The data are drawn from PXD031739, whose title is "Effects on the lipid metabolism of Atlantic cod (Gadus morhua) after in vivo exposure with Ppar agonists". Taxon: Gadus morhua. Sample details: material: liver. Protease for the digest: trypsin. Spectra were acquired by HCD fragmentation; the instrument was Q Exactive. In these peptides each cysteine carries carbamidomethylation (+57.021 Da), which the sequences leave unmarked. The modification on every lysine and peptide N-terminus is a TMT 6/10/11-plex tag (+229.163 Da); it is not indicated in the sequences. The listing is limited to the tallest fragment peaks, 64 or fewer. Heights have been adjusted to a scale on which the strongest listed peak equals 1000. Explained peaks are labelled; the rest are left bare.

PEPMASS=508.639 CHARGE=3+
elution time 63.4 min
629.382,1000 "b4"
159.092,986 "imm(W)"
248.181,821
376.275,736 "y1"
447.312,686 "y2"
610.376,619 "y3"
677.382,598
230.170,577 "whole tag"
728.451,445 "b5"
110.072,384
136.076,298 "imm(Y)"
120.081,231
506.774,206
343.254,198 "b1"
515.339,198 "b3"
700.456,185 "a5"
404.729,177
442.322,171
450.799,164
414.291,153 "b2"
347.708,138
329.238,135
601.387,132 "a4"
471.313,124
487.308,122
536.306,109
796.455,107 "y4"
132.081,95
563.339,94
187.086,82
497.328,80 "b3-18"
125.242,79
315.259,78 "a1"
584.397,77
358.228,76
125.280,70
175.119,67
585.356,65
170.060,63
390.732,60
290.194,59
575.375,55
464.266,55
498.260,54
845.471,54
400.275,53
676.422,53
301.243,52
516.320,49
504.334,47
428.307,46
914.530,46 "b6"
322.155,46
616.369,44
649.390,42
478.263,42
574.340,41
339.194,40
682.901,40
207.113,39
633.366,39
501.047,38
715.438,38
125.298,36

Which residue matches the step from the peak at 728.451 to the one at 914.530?
It works out to 186.079, which fits tryptophan (W) (residue mass 186.079).

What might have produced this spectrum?
  IATNVWYAK: high, 99%